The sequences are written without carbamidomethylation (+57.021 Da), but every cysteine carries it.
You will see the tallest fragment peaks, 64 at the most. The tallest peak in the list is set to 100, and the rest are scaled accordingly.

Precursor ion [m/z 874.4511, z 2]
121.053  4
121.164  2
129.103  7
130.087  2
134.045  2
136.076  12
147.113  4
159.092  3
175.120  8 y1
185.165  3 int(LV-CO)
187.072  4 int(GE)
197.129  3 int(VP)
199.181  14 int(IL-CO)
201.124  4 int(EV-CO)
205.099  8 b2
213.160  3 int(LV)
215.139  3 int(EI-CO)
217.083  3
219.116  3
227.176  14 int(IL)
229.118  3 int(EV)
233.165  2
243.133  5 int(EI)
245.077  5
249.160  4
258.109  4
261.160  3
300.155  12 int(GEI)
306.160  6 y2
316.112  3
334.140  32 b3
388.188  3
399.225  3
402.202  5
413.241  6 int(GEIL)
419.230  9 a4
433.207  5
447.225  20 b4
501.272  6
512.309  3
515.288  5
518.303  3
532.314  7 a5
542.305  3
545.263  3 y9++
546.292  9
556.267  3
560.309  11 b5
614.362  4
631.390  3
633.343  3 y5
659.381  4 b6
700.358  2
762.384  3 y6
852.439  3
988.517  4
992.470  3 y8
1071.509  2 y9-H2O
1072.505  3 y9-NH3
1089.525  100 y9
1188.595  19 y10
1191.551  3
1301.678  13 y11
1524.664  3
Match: FGEILVPTEEVVEMR
Reliability: firm
Elemental formula: C78H126N18O25S | Error: +0.8 ppm | Cleavages seen: 10 of 14 | Measured neutral mass: 1746.888 Da | Order taken from the database: F1-G2, T8-E9, V11-E13

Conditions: The proteins had been digested by trypsin. Acquired on Q Exactive HF-X with HCD.